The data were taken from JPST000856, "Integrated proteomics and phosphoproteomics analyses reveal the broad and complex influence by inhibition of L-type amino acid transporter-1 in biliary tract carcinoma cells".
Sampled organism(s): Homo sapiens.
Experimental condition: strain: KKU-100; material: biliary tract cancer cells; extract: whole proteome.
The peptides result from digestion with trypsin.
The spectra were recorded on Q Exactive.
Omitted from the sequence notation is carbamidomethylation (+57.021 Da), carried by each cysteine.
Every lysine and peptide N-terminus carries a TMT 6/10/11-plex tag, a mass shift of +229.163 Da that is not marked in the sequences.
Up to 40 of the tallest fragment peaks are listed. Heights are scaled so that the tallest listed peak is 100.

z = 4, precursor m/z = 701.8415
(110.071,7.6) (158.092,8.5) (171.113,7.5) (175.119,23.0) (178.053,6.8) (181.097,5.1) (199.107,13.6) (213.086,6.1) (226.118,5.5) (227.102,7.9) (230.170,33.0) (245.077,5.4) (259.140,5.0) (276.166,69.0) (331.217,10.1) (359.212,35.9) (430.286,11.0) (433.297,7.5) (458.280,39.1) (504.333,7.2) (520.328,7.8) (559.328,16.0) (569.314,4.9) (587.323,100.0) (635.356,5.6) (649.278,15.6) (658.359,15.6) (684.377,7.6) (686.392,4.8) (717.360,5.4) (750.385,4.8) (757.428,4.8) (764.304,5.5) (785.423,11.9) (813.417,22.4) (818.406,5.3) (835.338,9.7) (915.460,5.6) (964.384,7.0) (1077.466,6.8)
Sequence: EVEPEPTEDKDLEADEEDTR, 99%
Formula: C111[13C]8H188N26[15N]2O49
Precursor mass error: +2.8 ppm
Share of listed intensity explained: 85%
Cleavages seen: 12 of 19
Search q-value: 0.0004
Protein: Eukaryotic translation initiation factor 2 subunit 2 (EIF2S2, P20042)
Location: 43-62
Observed mass: 2803.337 Da
Order taken from the database: P6-D11, E16-D18
Explained peaks:
m/z 587.32: b3
m/z 276.17: y2
m/z 458.28: b2
m/z 359.21: b1
m/z 230.17: tag ion
m/z 175.12: y1
m/z 813.42: b5
m/z 559.33: a3
m/z 649.28: y5
m/z 199.11: PT internal
m/z 785.42: a5
m/z 430.29: a2
m/z 331.22: a1
m/z 835.34: y7
m/z 158.09: y1-NH3
m/z 227.10: EP internal
m/z 684.38: b4
m/z 171.11: PT-CO internal
m/z 964.38: y8
m/z 1077.47: y9
m/z 915.46: PTEDKD internal
m/z 764.30: y6
m/z 245.08: ED internal
m/z 717.36: EDKD internal
m/z 181.10: PT-H2O internal
m/z 259.14: y2-NH3
m/z 569.31: b3-H2O